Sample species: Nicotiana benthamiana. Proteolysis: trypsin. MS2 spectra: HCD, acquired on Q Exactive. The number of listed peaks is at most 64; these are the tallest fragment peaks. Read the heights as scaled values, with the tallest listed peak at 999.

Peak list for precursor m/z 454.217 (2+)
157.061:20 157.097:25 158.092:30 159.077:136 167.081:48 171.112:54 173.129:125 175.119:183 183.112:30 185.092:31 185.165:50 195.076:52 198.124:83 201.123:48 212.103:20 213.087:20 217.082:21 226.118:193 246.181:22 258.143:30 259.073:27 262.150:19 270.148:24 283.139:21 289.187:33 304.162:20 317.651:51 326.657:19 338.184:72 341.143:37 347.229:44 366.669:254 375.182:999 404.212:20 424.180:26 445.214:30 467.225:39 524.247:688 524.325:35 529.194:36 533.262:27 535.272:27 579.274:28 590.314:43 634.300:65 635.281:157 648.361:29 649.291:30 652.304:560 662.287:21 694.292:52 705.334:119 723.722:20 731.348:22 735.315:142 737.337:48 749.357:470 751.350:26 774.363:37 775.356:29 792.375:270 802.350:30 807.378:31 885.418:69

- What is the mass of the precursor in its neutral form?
  906.419 Da, from (m/z − 1.00728) × 2.

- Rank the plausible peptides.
  ASPQGYER (firm)

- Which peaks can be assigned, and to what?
  157.097 (internal SP-CO), 158.092 (y1-NH3), 159.077 (b2), 167.081 (internal SP-H2O), 175.119 (y1), 185.092 (internal SP), 198.124 (internal PQ-CO), 226.118 (internal PQ), 283.139 (internal PQG), 304.162 (y2), 317.651 (y5-H2O²⁺), 326.657 (y5²⁺), 366.669 (y6-NH3²⁺), 375.182 (y6²⁺), 424.180 (b5-NH3), 445.214 (p-H2O²⁺), 467.225 (y3), 524.247 (y4), 634.300 (y5-H2O), 635.281 (y5-NH3), 652.304 (y5), 731.348 (y6-H2O), 749.357 (y6)
Probably mixed in: GISDEDAAK, charge 2, m/z 453.21; its peaks: 171.112 (b2), 258.143 (b3), 289.187 (y3), 404.212 (y4), 735.315 (y7)